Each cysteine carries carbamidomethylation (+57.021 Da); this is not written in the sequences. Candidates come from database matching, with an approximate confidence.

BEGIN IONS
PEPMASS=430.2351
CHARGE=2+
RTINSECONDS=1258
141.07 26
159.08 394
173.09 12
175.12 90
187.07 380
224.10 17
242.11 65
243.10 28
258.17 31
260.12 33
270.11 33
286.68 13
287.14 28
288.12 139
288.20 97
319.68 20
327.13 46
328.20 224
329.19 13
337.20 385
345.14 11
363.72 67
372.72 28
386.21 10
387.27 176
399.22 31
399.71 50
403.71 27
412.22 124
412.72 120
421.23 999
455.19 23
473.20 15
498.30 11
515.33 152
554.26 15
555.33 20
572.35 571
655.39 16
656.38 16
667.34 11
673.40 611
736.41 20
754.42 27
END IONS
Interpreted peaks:
175.12  y1 +R
288.20  y2 +L
387.27  y3 +V
515.33  y4 +Q
258.17  y4++
572.35  y5 +G
286.68  y5++
673.40  y6 +T
337.20  y6++
372.72  y7++ +A
187.07  b2 +DA
288.12  b3 +T
345.14  b4 +G
473.20  b5 +Q
498.30  y4-NH3
555.33  y5-NH3
655.39  y6-H2O
656.38  y6-NH3
328.20  y6-H2O++
363.72  y7-H2O++
270.11  b3-H2O
327.13  b4-H2O
455.19  b5-H2O
554.26  b6-H2O
667.34  b7-H2O
159.08  a2
260.12  a3
421.23  parent-H2O++
173.09  int AT
287.14  int TGQ
Sequences that fit:
1) DATGQVLR, probability 99%
Molecular formula: C35H62N12O13
Calculated mass: 858.4559 Da
Error: -0.3 ppm
Explained intensity: 89%
Neutral mass: 858.456 Da
Residues the ladder does not order: none

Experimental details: The sample: run type: standard. How were the ions fragmented? By HCD. These are synthetic peptides, not a digest.